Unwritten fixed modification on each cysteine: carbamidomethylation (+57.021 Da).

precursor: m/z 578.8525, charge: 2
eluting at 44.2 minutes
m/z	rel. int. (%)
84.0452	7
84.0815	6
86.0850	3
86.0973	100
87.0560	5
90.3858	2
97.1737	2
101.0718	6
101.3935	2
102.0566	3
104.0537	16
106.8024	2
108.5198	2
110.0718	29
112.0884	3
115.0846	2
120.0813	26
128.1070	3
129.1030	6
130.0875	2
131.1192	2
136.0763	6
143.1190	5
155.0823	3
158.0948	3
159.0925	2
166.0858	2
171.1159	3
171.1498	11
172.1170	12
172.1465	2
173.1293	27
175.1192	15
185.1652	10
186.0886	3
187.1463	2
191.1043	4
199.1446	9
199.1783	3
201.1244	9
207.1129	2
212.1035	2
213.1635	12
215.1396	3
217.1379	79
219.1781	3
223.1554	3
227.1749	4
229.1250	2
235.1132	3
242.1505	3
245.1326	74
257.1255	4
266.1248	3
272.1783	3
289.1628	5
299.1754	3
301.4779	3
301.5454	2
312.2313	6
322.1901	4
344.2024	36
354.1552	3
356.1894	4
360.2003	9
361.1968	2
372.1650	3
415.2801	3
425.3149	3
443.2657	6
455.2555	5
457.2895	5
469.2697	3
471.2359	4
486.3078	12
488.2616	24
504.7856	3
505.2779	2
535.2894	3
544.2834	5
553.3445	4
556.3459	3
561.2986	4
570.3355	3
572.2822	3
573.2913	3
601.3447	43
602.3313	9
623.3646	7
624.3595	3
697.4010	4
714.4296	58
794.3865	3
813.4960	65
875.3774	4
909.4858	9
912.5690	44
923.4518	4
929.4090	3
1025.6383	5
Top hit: MLVVLLQANR (confidence 99%)
Formula: C51H93N15O13S; Precursor mass error: +9.2 ppm; Intensity explained: 66%; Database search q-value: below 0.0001; Species: Homo sapiens
Labelled peaks:
175.1192,y1
289.1628,y2
360.2003,y3
488.2616,y4
601.3447,y5
714.4296,y6
813.4960,y7
912.5690,y8
1025.6383,y9
245.1326,b2
344.2024,b3
443.2657,b4
556.3459,b5
158.0948,y1-NH3
471.2359,y4-NH3
697.4010,y6-NH3
217.1379,a2
570.3355,precursor-NH3^2
171.1498,internal VV-CO
186.0886,internal AN
199.1446,internal VV
227.1749,internal LL
242.1505,internal LQ
312.2313,internal LVV
425.3149,internal LVVL
84.0452,immonium Q-NH3
86.0973,immonium L/I
87.0560,immonium N
101.0718,immonium Q
104.0537,immonium M
112.0884,immonium R-NH3

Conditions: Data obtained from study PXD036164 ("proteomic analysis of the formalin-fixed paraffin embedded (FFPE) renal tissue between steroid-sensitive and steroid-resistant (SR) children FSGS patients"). This sample is of Homo sapiens origin. Experimental condition: material: kidney biopsy, formalin-fixed paraffin-embedded; clinical group: focal segmental glomerulosclerosis (children). The peptides result from digestion with trypsin. Instrument and fragmentation method: Q Exactive HF, HCD.